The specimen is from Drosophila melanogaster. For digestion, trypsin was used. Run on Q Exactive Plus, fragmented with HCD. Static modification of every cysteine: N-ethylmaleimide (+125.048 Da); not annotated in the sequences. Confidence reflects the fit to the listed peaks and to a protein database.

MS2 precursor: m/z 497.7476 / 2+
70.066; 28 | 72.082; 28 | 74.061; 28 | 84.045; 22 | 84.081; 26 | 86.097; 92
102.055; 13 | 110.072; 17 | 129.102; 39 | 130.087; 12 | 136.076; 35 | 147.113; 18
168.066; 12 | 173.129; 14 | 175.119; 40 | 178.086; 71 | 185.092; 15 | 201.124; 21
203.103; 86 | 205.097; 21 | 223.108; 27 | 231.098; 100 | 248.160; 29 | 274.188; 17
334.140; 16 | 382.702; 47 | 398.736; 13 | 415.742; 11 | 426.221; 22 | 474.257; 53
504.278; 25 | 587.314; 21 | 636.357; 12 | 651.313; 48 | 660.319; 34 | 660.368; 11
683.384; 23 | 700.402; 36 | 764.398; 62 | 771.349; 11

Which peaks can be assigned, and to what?
175.119 → y1
274.188 → y2
504.278 → y4
651.313 → y5
764.398 → y6
382.702 → y6^2+
231.098 → b2
587.314 → y5-CH4SO
700.402 → y6-CH4SO
74.061 → a1
203.103 → a2
173.129 → internal TV-CO
201.124 → internal TV
72.082 → V immonium
84.045 → E-H2O immonium
86.097 → L/I immonium
102.055 → E immonium

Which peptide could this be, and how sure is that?
TEIM[Oxidation]ETVR (prob. 99%)

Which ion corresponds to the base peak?
You are looking at b2 at m/z 231.098, which corresponds to the first 2 residues (TE), charge 1+.

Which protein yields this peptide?
Short stop, isoform H (shot, A1Z9J3), residues 2753 to 2760.

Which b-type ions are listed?
b2.

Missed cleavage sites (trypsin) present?
No missed cleavages.